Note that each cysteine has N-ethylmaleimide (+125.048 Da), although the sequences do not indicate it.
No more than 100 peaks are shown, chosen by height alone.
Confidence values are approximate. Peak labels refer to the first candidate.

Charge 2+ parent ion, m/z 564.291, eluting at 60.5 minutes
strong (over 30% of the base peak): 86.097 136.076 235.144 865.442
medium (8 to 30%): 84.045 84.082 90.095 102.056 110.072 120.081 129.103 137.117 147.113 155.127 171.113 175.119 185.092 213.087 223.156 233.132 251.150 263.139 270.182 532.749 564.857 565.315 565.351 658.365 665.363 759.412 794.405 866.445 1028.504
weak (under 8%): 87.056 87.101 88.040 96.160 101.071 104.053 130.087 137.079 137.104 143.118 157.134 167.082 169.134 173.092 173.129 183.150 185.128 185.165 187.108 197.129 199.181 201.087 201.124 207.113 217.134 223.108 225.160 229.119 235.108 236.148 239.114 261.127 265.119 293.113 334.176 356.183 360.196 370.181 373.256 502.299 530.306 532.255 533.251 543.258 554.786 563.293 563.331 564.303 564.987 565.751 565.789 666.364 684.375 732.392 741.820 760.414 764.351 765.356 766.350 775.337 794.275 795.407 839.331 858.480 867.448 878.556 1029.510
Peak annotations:
- y1, 175.119
- y3, 373.256
- y4, 502.299
- y5, 665.363
- y6, 794.405
- y7, 865.442
- y8, 1028.504
- b2, 263.139
- b3, 334.176
- a2, 235.144
- imm E-H2O, 84.045
- imm E, 102.056
- imm Y, 136.076
- imm Y M+1, 137.079
- a2 M+1, 236.148
- y5 M+1, 666.364
- y6 M+1, 795.407
- y7 M+1, 866.445
- y7 M+2, 867.448
- y8 M+1, 1029.510
Matches:
* VYAEYEVVR, probability 99%
Modifications: none
Formula: C52H78N12O16
Source protein: LD38689p (TTLL12, Q7JVG6)
Residues the ladder does not order: none

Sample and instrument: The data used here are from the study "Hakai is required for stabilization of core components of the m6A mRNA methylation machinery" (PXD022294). The sample under study is from Drosophila melanogaster. Sample conditions: strain: S2R+; material: cells; silac mix: Hakai knockdown (heavy) vs lacZ control knockdown (light), forward. The sample was digested using trypsin. Note that the data were acquired on Q Exactive Plus with HCD fragmentation.